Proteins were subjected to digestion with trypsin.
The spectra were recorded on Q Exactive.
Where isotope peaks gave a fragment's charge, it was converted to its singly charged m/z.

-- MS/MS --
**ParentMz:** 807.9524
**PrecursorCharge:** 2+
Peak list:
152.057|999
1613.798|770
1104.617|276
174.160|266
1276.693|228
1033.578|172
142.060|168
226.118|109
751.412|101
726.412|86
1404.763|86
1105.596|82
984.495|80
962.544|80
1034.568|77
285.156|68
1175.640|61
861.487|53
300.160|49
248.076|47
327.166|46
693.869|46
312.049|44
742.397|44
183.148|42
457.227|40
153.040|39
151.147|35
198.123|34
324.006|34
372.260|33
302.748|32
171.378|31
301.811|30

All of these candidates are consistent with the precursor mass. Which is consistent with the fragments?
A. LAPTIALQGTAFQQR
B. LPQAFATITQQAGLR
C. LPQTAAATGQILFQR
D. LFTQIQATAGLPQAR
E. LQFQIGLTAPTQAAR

Candidate C. Matched b and y fragment ions: 1 for A, 3 for B, 8 for C, 1 for D and 1 for E.

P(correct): 99%
Marked peaks: 183.15 [a(2)+], 327.17 [int PQT], 693.87 [y(13)-H2O++], 742.40 [y(14)-H2O++], 751.41 [y(14)++], 861.49 [y(7)+], 962.54 [y(8)+], 1033.58 [y(9)+], 1034.57 [b(11)-H2O+], 1104.62 [y(10)+], 1175.64 [y(11)+], 1276.69 [y(12)+], 1404.76 [y(13)+]